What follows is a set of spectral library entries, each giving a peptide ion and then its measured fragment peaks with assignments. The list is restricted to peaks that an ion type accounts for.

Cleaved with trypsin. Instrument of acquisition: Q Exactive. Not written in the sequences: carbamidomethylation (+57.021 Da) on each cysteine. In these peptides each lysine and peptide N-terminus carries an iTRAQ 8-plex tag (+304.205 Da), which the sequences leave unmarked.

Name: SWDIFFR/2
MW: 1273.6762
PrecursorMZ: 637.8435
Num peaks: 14
158.09 219 y1-NH3
159.09 128 immonium W
175.12 999 y1
305.16 235 y2-NH3
322.19 66 y2
392.24 115 b1
452.23 107 y3-NH3
469.26 94 y3
582.34 940 y4
693.35 784 b3
697.37 97 y5
806.44 128 b4
883.44 189 y6
953.49 73 b5
Match confidence: 99%

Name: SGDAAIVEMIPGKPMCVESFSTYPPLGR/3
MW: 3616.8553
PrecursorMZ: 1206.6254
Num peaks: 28
104.05 109 immonium M
175.12 69 y1
229.12 85 internal VE
305.21 122 cleaved tag
342.20 77 internal IVE
389.13 71 internal PMC
392.24 241 b1
442.28 99 y4
522.30 223 y5-NH3
539.33 917 y5
564.29 646 b3
587.38 113 internal PGK
635.32 384 b4
678.37 68 a5
702.39 120 y6
706.36 999 b5
791.45 83 a6
819.45 910 b6
890.48 108 y8
918.51 374 b7
939.52 198 b13^2
1047.56 639 b8
1164.09 303 y18^2
1164.60 539 y18^2 13C
1178.59 498 b9
1253.61 176 y11
1291.67 325 b10
1740.82 657 y15
Match confidence: 99%